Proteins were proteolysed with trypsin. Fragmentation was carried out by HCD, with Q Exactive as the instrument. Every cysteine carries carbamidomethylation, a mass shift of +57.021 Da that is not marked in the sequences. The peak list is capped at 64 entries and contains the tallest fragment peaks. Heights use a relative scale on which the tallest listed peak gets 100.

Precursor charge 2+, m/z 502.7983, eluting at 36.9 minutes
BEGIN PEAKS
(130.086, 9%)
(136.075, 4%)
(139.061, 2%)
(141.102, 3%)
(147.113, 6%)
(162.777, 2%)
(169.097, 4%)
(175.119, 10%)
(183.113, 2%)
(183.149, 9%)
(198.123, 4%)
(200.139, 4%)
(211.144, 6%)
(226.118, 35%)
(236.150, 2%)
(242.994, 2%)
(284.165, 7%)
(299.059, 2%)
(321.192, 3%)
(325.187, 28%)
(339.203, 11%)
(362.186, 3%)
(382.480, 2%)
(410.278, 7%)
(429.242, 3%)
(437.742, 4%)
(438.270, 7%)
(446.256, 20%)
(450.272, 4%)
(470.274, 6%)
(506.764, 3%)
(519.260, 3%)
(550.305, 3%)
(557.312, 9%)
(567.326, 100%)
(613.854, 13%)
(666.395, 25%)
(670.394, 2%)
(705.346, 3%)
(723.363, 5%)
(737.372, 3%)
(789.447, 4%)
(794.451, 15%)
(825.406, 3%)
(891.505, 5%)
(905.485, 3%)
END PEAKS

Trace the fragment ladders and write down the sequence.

With m/z 502.7983 and charge 2+, the precursor has a neutral mass of 1003.582 Da.

y series, C-terminal end first, starting from the mass of water plus a proton (19.018):
y1 175.119: +156.101 = R
y 470.274: +295.155 = an unassigned stretch
y 567.326: +97.052 = P
y 666.395: +99.069 = V
y 794.451: +128.056 = Q
y 891.505: +97.054 = P
The last y ion falls 113.08 short of MH+, which corresponds to L/I

The b ladder begins at 1.007 (a proton) and is read from the N-terminus:
b2 211.144: +210.137 = tentatively L/I + P, order unknown
b3 339.203: +128.059 = Q
b4 438.270: +99.067 = V

So far the sequence reads LPQVP(295.155 Da)R, with masses in place of the unread parts. L is written for L/I.

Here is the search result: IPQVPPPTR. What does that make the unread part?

295.155 = PPT (calculated 295.153)
Its calculated mass is 1003.581 Da, and the precursor gives 1003.582.

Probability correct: 0.99
Ion assignments: 175.119: y1, 183.149: a2, 198.123: internal PQ-CO, 211.144: b2, 226.118: internal PQ, 284.165: y5++, 321.192: b3-H2O, 325.187: y6-NH3++, 339.203: b3, 410.278: a4, 437.742: y8-NH3++, 438.270: b4, 446.256: y8++, 470.274: y4, 550.305: y5-NH3, 567.326: y5, 666.395: y6, 794.451: y7, 891.505: y8